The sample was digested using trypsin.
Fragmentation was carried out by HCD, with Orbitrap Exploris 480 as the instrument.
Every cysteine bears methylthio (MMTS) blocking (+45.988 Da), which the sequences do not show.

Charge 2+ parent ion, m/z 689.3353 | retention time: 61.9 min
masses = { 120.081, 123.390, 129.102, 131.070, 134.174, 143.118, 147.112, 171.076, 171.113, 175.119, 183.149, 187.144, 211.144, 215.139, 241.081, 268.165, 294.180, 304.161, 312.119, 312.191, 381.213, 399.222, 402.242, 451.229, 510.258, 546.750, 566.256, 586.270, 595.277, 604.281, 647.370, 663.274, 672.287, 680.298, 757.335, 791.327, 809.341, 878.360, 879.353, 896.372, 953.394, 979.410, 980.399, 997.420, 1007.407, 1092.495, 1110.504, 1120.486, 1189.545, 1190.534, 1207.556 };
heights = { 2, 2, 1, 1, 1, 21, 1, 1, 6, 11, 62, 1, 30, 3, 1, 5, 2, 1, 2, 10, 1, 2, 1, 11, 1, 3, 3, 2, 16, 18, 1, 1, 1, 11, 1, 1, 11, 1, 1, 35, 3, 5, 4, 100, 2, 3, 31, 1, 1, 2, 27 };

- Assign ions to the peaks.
  * 120.081 = F immonium
* 143.118 = a2
* 171.113 = b2
* 175.119 = y1
* 183.149 = int(PL-CO)
* 187.144 = int(LT-CO)
* 211.144 = int(PL)
* 215.139 = int(LT)
* 268.165 = b3
* 294.180 = int(PLT-H2O)
* 304.161 = y2
* 312.191 = int(PLT)
* 399.222 = int(PLTS)
* 451.229 = y3
* 546.750 = y9-H2O 2+
* 566.256 = y4
* 595.277 = y10-H2O 2+
* 604.281 = y10 2+
* 663.274 = y5-NH3
* 680.298 = y5
* 791.327 = y6-H2O
* 809.341 = y6
* 878.360 = y7-H2O
* 879.353 = y7-NH3
* 896.372 = y7
* 979.410 = y8-H2O
* 980.399 = y8-NH3
* 997.420 = y8
* 1092.495 = y9-H2O
* 1110.504 = y9
* 1189.545 = y10-H2O
* 1190.534 = y10-NH3
* 1207.556 = y10

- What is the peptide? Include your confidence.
  AVPLTSENDFER - 99%

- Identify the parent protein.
  Uncharacterized protein (AXG93_1823s1020, A0A176VWK6), residues 1329 to 1340.

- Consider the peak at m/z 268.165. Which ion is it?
  The peak at m/z 268.165 comes from b3, that is, the first 3 residues (AVP), charge 1+.

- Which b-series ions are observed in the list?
  b2 and b3.